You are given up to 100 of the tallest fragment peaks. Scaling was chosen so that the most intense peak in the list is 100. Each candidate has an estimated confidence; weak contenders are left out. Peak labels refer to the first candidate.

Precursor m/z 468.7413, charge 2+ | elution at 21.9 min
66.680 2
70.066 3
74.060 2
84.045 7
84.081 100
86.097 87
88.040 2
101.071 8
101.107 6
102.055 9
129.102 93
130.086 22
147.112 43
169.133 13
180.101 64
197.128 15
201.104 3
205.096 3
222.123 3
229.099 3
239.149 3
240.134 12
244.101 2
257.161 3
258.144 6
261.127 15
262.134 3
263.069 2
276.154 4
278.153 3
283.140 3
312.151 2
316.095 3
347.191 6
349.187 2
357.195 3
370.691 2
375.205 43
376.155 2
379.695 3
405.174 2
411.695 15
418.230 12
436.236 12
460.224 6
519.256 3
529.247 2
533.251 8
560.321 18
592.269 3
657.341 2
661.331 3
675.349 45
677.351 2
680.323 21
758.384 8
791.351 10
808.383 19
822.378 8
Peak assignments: {"147.112": "y1", "276.154": "y2", "347.191": "y3", "418.230": "y4", "533.251": "y5", "680.323": "y6", "808.383": "y7", "257.161": "b2", "519.256": "b4", "661.331": "b6", "129.102": "y1-H2O", "130.086": "y1-NH3", "258.144": "y2-H2O", "201.104": "y4-NH3(2+)", "791.351": "y7-NH3", "239.149": "b2-H2O", "240.134": "b2-NH3", "101.107": "a1", "460.224": "precursor-NH3(2+)", "405.174": "int(FDAA)", "84.045": "imm(E-H2O)", "84.081": "imm(K-NH3)", "88.040": "imm(D)", "101.071": "imm(Q)", "102.055": "imm(E)"}
Proposed sequence: KQFDAAEK
Match confidence: 99%
Mods: none; Molecular formula: C41H65N11O14; Precursor error: -3.4 ppm; Bonds covered: 7 of 7; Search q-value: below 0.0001; Neutral mass: 935.468 Da

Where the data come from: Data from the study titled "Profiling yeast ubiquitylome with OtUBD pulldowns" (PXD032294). The biological material was derived from Saccharomyces cerevisiae. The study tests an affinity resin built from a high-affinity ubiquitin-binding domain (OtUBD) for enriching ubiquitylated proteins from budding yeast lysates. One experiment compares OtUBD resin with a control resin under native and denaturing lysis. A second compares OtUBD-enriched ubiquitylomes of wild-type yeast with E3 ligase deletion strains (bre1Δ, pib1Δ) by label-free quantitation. Peptides were produced with trypsin as the protease. Data acquired on Q Exactive.